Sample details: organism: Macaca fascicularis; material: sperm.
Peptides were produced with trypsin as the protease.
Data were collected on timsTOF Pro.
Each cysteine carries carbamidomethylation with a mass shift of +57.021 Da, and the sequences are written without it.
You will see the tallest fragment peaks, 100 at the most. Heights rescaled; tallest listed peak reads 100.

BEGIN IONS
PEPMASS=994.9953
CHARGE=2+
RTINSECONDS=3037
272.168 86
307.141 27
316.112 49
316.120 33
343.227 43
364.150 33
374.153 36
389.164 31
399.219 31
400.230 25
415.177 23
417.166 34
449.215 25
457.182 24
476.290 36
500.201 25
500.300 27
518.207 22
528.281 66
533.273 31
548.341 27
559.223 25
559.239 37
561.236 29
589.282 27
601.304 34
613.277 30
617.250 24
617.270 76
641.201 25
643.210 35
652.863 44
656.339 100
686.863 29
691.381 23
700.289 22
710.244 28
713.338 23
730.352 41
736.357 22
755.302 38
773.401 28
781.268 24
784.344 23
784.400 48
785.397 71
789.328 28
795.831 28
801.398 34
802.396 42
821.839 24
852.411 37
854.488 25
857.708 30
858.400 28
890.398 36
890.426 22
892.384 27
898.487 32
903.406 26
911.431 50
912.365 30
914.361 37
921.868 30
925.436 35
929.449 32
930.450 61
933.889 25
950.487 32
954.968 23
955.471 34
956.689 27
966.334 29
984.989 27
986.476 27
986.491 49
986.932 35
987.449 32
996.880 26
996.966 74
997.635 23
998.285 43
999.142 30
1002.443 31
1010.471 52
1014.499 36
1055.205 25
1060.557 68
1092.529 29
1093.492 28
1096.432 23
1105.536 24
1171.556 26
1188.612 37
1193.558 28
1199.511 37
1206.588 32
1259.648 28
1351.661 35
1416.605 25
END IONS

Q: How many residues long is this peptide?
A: It has 17 residues.

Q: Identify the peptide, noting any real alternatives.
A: TTGEEVLAQYLQQQQPR (99%)

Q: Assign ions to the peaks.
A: {"656.339": "y_5", "272.168": "y_2", "617.270": "b_6", "1060.557": "y_8", "528.281": "y_4", "911.431": "b_9-H2O", "316.112": "internal-GEE", "986.491": "p-NH3^2", "784.400": "y_6", "730.352": "b_7", "1188.612": "y_9", "801.398": "b_8", "929.449": "b_9", "389.164": "b_4", "686.863": "y_11^2", "1092.529": "b_10", "773.401": "a_8", "1259.648": "y_10", "589.282": "a_6", "1171.556": "y_9-NH3", "400.230": "y_3", "500.201": "b_5-H2O", "415.177": "internal-GEEV", "518.207": "b_5"}

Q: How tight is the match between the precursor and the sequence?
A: Taking 995.0054 as the calculated m/z, the error equals -10.2 ppm.

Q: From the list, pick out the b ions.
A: b4, b5, b6, b7, b8, b9 and b10.